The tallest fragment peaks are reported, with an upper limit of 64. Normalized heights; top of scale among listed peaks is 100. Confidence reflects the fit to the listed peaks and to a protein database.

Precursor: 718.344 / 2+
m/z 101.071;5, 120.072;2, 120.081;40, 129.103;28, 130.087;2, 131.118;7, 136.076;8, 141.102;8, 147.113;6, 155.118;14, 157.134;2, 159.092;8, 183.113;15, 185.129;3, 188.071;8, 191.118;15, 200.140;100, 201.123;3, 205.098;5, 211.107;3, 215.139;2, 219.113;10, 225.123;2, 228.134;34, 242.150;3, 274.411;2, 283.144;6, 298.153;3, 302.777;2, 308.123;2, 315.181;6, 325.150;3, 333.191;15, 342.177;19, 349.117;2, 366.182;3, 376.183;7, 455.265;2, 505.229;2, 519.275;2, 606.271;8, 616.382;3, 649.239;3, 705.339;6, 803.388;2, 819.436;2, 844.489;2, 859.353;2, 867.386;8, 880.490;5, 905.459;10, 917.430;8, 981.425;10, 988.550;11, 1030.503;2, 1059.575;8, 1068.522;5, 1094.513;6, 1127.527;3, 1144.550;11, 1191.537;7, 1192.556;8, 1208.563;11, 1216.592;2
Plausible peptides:
- NINLNSM[Oxidation]NWKW, almost certain
Mods: oxidation on M7 | Chemical formula: C64H94N18O18S | Cleavages seen: 8 of 10 | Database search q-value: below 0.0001 | Species: Drosophila melanogaster | Order taken from the database: N1-I2, S6-M7
Identified fragments: y1 (205.098), y2 (333.191), y3 (519.275), y6 (867.386), y7 (981.425), y8 (1094.513), y9 (1208.563), b2 (228.134), b3 (342.177), b4 (455.265), b7 (803.388), b8 (917.430), y2-H2O (315.181), y9-NH3 (1191.537), b2-NH3 (211.107), b3-NH3 (325.150), a2 (200.140), internal NSM[Oxidation] (349.117), imm. W (159.092)
Another precursor seems to contribute: AFFYSIVTEGGDK/2 at m/z 717.35, with y1 (147.113), b2 (219.113), b3 (366.182), y4 (376.183), y5 (505.229), y9 (905.459), y10 (1068.522)

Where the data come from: Species sampled: Drosophila melanogaster. The sample: material: flight muscle. Enzyme: trypsin. The fragmentation method was HCD, and the measurements were made on Q Exactive HF.